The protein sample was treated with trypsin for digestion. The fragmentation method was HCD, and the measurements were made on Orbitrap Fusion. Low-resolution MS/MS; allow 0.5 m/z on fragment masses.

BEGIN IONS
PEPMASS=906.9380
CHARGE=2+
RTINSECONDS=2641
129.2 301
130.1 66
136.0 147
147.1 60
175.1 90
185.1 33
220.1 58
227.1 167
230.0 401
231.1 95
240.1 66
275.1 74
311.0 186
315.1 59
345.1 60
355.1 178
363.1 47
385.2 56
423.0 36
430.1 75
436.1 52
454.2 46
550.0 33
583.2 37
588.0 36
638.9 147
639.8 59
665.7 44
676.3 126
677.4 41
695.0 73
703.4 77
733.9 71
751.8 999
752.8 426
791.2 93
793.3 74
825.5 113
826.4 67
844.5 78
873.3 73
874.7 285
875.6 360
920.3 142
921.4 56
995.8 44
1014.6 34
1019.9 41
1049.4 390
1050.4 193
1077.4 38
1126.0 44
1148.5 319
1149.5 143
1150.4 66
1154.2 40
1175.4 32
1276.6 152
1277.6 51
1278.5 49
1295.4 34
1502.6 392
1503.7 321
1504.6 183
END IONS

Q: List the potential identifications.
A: YM(ox)PEKVEEDTSSILR, firm

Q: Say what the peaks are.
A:
175.1	y1
676.3	y6
791.2	y7
920.3	y8
1049.4	y9
1148.5	y10
1276.6	y11
638.9	y11++
703.4	y12++
1502.6	y13
751.8	y13++
825.5	y14++
311.0	b2
677.4	y6 13C
921.4	y8 13C
1050.4	y9 13C
1149.5	y10 13C
1277.6	y11 13C
1503.7	y13 13C

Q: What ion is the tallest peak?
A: Ion: y13++. m/z: 751.8. Corresponds to the last 13 residues (PEKVEEDTSSILR), charge 2+.

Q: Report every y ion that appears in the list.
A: y1, y6, y7, y8, y9, y10, y11, y12, y13 and y14.